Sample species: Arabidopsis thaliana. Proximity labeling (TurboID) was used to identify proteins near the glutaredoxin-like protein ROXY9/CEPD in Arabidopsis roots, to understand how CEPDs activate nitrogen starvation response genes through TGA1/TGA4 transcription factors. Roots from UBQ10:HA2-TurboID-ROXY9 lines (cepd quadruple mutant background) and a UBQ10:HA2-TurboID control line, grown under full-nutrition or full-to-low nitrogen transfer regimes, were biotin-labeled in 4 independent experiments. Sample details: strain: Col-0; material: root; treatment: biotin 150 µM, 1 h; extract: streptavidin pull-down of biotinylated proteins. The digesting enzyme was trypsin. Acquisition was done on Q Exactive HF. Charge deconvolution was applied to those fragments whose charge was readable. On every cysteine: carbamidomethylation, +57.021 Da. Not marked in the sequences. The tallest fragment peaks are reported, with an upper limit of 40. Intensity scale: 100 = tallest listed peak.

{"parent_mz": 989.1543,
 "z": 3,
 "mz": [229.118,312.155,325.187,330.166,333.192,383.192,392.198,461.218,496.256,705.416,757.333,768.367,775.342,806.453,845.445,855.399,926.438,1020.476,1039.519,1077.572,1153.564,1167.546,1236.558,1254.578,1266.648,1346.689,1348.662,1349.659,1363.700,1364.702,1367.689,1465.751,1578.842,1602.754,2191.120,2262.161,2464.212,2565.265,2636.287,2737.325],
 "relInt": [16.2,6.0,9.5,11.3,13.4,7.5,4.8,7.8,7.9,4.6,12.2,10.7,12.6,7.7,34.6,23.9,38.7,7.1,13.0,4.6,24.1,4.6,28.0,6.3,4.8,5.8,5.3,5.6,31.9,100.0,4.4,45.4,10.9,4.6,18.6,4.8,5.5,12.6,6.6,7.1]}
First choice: no peptide assigned